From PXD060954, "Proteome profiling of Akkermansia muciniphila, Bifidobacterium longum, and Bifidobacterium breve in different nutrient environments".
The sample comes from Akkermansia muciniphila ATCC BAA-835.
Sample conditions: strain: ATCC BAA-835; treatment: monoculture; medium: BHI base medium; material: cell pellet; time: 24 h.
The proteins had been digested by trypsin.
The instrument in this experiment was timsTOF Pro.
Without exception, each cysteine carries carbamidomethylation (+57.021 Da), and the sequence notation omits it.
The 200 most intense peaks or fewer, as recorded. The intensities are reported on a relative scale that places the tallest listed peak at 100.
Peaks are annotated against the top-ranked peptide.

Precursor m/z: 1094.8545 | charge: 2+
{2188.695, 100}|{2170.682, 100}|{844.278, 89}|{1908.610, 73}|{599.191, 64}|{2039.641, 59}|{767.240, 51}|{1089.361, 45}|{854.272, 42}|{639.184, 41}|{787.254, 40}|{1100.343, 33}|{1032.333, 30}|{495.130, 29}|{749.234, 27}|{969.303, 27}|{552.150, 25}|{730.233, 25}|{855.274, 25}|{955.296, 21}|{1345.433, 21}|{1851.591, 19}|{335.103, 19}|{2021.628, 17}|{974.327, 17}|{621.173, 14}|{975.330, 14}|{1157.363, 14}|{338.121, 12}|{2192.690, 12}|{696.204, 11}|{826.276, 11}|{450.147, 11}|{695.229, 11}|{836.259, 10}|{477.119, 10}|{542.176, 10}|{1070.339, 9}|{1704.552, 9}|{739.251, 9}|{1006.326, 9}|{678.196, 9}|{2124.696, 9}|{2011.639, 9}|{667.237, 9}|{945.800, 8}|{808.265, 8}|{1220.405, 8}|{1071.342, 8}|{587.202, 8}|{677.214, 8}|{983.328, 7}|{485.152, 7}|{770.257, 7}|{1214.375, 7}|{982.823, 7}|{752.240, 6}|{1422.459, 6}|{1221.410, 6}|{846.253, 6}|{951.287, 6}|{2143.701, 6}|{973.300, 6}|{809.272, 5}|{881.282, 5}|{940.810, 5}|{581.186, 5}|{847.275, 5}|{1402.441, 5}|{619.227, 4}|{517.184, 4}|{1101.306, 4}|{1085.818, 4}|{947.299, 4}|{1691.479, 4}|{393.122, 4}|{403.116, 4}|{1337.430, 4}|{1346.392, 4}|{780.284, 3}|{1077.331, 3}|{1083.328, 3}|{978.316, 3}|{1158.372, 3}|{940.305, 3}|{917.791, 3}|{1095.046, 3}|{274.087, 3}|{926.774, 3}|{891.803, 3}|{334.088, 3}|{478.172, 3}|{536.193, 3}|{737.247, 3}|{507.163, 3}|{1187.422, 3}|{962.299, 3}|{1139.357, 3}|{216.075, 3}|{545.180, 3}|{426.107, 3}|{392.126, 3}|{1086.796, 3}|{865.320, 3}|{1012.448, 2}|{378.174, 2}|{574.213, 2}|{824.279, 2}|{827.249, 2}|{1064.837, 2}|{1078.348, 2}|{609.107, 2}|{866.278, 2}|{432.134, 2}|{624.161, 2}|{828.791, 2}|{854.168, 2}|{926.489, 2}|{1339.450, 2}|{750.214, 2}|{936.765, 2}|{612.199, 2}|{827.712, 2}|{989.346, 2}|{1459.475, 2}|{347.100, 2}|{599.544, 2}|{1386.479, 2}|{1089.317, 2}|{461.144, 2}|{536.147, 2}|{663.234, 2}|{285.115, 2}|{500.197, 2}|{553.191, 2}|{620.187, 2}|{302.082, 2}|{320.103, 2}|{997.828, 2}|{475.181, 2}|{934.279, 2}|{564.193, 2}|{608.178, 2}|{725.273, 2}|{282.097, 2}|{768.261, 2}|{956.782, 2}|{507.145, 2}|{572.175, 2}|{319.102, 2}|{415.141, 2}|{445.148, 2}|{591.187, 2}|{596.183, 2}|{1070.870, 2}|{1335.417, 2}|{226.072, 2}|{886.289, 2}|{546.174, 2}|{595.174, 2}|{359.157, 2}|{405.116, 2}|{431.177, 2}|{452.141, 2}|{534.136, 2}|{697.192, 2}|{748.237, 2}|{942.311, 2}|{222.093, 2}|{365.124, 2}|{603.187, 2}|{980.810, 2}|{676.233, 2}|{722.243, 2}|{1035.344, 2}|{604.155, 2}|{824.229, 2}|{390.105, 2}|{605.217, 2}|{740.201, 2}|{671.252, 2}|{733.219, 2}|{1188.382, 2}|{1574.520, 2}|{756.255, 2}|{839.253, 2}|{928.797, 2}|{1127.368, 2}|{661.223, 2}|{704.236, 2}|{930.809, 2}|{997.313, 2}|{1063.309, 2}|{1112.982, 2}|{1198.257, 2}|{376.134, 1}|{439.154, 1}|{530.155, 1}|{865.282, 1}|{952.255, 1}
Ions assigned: 2188.695 (precursor), 844.278 (y9), 1908.610 (b21), 599.191 (y6), 2039.641 (b22), 767.240 (b8), 1089.361 (y12), 854.272 (b9), 639.184 (b6), 787.254 (y8), 1100.343 (b11), 1032.333 (y11), 495.130 (b4), 749.234 (b8-H2O), 969.303 (b10), 552.150 (b5), 730.233 (y7), 855.274 (b9 isotope), 1345.433 (b14), 1851.591 (b20), 335.103 (b3), 2021.628 (b22-H2O), 621.173 (b6-H2O), 1157.363 (b12), 338.121 (y3), 696.204 (b7), 826.276 (a9), 836.259 (b9-H2O), 477.119 (b4-H2O), 542.176 (y5), 1704.552 (b19), 739.251 (a8), 678.196 (b7-H2O), 2011.639 (a22), 1220.405 (y13), 485.152 (y4), 1214.375 (b13), 1422.459 (y15), 1221.410 (y13 isotope), 951.287 (b10-H2O), 1402.441 (b15), 393.122 (int(MGGM[Oxidation])), 780.284 (y9-CH4SO), 1158.372 (b12 isotope), 1139.357 (b12-H2O), 1459.475 (b16), 1335.417 (y14), 534.136 (b5-H2O)
Candidate peptides:
1) SCSCGSGASDMGGMGGMGGM[Oxidation]GMM | 0.99
PTMs: oxidation on M20 | Chemical formula: C77H129N25O33S8 | Explained intensity: 64% | Cleavages seen: 20 of 22 | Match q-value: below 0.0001 | From protein: Chaperonin GroEL (groEL, B2UKV8) | Position in protein: 528-550 | Taxon: Akkermansia muciniphila